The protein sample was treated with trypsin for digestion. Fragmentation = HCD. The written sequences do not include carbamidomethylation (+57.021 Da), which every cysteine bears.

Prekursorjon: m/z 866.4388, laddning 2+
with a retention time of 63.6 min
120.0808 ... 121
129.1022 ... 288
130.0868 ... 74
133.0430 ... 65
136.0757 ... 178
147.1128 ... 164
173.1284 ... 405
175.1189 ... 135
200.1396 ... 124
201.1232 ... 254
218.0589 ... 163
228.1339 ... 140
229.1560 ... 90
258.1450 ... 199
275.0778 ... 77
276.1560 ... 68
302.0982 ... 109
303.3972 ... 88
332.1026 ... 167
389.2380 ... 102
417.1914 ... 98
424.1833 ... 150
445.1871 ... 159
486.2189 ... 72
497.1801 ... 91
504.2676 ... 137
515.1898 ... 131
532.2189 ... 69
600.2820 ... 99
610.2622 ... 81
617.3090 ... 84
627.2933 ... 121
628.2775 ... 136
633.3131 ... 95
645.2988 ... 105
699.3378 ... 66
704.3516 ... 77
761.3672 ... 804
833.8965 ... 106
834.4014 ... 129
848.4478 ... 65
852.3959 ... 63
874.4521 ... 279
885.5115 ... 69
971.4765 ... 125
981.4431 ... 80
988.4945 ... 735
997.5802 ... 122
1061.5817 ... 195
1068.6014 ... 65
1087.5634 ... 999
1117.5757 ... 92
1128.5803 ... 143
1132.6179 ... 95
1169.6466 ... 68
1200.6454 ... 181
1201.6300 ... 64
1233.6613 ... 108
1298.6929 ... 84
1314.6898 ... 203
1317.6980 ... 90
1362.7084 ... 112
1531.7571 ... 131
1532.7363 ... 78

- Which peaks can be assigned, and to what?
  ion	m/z
y1 +K	147.1128
y2 +E	276.1560
y3 +L	389.2380
y4 +D	504.2676
y5 +E	633.3131
y6 +A	704.3516
y7 +G	761.3672
y8 +I	874.4521
y9 +N	988.4945
y10 +V	1087.5634
y11 +I	1200.6454
y12 +N	1314.6898
b2 +SI	201.1232
b3 +G	258.1450
b5 +CN	532.2189
b6 +I	645.2988
y1-H2O	129.1022
y1-NH3	130.0868
y9-NH3	971.4765
b5-NH3	515.1898
b6-H2O	627.2933
b6-NH3	628.2775
a2	173.1284
a6	617.3090
internal-NI-CO	200.1396
internal-GC	218.0589
internal-NI	228.1339
internal-GCN	332.1026
internal-IGCN	445.1871
immonium C(cam)	133.0430

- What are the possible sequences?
  1) SIGCNIVNIGAEDLEK | 0.90

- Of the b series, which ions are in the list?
  b2, b3, b5 and b6.